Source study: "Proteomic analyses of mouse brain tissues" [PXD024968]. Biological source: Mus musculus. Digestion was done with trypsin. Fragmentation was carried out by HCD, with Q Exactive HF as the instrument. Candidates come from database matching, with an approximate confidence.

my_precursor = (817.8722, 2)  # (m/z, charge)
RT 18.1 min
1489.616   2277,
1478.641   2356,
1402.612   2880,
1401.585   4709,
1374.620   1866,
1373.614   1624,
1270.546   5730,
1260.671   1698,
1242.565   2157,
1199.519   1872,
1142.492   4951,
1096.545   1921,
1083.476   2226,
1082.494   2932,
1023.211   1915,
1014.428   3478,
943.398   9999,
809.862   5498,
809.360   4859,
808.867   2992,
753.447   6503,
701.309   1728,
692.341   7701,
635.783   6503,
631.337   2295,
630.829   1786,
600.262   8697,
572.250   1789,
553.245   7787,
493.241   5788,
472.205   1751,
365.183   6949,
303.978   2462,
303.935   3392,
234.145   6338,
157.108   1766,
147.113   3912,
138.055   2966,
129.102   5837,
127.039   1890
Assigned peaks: 129.102 is y1-H2O, 147.113 is y1, 234.145 is y2, 365.183 is y3, 472.205 is b9++, 493.241 is y5, 553.245 is b5, 600.262 is b12++, 635.783 is b13++, 692.341 is y7, 701.309 is b14++, 808.867 is parent-H2O++, 809.360 is parent-NH3++, 809.862 is parent-NH3++ 13C, 943.398 is b9, 1014.428 is b10, 1082.494 is y11, 1142.492 is b11, 1199.519 is b12, 1242.565 is a13, 1270.546 is b13, 1401.585 is b14, 1478.641 is y15
Putative peptide: RHSGDFGADAQGAMSK
Match confidence: high, 99%
Next best: none
Precursor mass error: +1.9 ppm | Cleavages seen: 9 of 15 | Protein: Myoglobin (Mb, P04247) | Protein's organism: Mus musculus